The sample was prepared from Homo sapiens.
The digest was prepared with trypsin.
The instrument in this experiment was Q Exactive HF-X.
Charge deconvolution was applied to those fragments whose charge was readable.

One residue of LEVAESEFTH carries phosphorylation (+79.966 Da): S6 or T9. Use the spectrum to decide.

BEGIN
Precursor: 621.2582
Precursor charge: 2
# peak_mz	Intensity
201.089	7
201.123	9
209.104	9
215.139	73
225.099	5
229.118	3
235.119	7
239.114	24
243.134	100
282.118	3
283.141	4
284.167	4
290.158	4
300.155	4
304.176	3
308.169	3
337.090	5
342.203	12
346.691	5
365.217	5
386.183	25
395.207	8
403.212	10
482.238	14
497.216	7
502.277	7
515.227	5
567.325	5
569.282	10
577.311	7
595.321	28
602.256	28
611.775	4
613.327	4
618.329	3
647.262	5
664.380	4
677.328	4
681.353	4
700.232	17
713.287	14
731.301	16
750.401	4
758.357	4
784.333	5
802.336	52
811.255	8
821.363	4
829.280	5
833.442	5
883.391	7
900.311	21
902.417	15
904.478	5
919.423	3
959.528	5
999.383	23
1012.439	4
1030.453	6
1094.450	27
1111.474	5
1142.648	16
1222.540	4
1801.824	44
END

The location is T9: LEVAESEFT[+79.9663]H. A modification at T9 accounts for y2 at 337.090 and b7 at 758.357, whereas one at S6 does not.

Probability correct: 99%
Ion assignments: int AE = 201.089, int EV-CO = 201.123, a2 = 215.139, int EV = 229.118, y2-H3PO4 = 239.114, b2 = 243.134, int EVA = 300.155, y2 = 337.090, b3 = 342.203, y3-H3PO4 = 386.183, y4-H3PO4 = 515.227, y5-H3PO4 = 602.256, y5 = 700.232, y6-H3PO4 = 731.301, b7 = 758.357, y7-H3PO4 = 802.336, y6-H2O = 811.255, y6 = 829.280, y7 = 900.311, y8 = 999.383, y9-H3PO4 = 1030.453